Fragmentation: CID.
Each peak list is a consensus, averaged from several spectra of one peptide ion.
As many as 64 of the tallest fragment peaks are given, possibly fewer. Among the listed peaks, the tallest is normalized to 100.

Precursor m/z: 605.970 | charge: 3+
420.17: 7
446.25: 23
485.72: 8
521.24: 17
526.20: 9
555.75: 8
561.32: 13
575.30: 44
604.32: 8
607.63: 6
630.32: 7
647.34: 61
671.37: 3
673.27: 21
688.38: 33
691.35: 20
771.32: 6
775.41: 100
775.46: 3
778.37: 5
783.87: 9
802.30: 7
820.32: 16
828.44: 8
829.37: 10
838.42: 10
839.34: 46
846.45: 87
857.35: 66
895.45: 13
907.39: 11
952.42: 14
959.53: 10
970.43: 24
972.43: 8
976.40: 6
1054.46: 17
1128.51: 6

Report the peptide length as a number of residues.
It has 16 residues.

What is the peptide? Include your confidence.
FIHC[Carbamidomethyl]DPSLASLEIEGK
Probability correct: 99%

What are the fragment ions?
  420.17 b7-H2O^2+
  446.25 y4
  485.72 b8^2+
  521.24 b9^2+
  526.20 int. IHC[Carbamidomethyl]D
  555.75 b10-H2O^2+
  575.30 y5
  673.27 b5
  688.38 y6
  775.41 y7
  778.37 y14^2+
  828.44 y8-H2O
  839.34 b7-H2O
  846.45 y8
  857.35 b7
  952.42 b8-H2O
  959.53 y9
  970.43 b8
  1128.51 b10